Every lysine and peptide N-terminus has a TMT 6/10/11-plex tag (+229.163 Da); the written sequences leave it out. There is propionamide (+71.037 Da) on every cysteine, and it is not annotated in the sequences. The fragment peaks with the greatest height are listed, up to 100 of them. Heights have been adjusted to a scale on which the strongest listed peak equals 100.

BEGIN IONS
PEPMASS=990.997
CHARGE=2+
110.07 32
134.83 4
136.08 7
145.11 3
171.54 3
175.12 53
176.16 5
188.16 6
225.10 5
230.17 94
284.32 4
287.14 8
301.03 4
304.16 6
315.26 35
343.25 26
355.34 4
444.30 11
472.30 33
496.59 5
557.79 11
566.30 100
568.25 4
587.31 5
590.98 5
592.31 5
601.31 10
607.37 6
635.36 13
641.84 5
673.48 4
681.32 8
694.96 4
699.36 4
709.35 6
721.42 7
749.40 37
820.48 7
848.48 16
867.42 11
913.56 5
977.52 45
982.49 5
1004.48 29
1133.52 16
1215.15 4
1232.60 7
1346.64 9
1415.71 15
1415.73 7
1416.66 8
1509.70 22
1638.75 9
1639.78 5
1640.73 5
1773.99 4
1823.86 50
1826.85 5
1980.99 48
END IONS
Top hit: IEYNVEHSVDYVER
How sure: firm, 99%
Mods: only the fixed ones; Molecular formula: C85[13C]4H134N21[15N]O29; Bond coverage: 12 of 13; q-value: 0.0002; Species: Mus musculus; Measured neutral mass: 1979.979 Da; Order not shown by the fragments: Y11-V12
Explained peaks:
110.07: imm H
136.08: imm Y
175.12: y1
225.10: int. HS
230.17: intact tag
287.14: y2-NH3
304.16: y2
315.26: a1
343.25: b1
444.30: a2
472.30: b2
557.79: b7^2+
566.30: y4
592.31: b8-H2O^2+
601.31: b8^2+
607.37: a3
635.36: b3
641.84: b9-H2O^2+
681.32: y5
699.36: b10-H2O^2+
749.40: b4
820.48: a5
848.48: b5
867.42: y7
977.52: b6
982.49: parent-NH3^2+
1004.48: y8
1133.52: y9
1232.60: y10
1346.64: y11
1415.71: b10
1509.70: y12
1638.75: y13
1980.99: parent

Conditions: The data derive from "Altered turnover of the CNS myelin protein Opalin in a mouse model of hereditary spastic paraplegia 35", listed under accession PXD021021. The sample under study is from Mus musculus. Conditions of this sample: material: brain myelin; mixed conditions: wild type and FA2H knockout at 6, 13 and 17 months. Proteins were proteolysed with trypsin. Instrument: LTQ Orbitrap Velos. These are deconvoluted peaks, so an ion of higher charge, the precursor included, can appear at its 1+ m/z.